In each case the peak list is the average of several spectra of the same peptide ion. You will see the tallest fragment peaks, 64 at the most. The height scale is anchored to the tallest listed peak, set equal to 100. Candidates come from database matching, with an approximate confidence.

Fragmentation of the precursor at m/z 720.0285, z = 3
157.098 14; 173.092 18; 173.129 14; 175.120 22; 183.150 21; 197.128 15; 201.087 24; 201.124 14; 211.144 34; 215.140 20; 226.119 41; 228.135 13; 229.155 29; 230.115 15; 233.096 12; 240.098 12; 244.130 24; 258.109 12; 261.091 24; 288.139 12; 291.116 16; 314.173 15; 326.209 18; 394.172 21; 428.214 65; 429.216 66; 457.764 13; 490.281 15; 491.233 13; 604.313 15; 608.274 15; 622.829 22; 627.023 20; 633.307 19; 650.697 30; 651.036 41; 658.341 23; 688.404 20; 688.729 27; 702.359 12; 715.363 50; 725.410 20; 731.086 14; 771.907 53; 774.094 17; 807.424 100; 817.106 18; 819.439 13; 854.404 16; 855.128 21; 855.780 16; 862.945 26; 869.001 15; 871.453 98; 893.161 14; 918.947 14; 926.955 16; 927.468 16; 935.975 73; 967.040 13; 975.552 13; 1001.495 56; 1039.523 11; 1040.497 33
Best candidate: GVMEQAINAPRGDISEFAPR, very strong
Matched intensity: 37% | Bond coverage: 11 of 19 | Protein: Polyribonucleotide nucleotidyltransferase (pnp, P05055) | Residues: 535-554
Labelled peaks:
157.098: b2
175.120: y1
288.139: b3
490.281: y4
622.829: y11++
658.341: y12++
715.363: y13++
771.907: y14++
807.424: y15++
819.439: y7
862.945: y16-NH3++
871.453: y16++
927.468: y17-NH3++
935.975: y17++
1001.495: y18++

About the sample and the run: The sample was obtained from Escherichia coli. Which fragmentation method? HCD.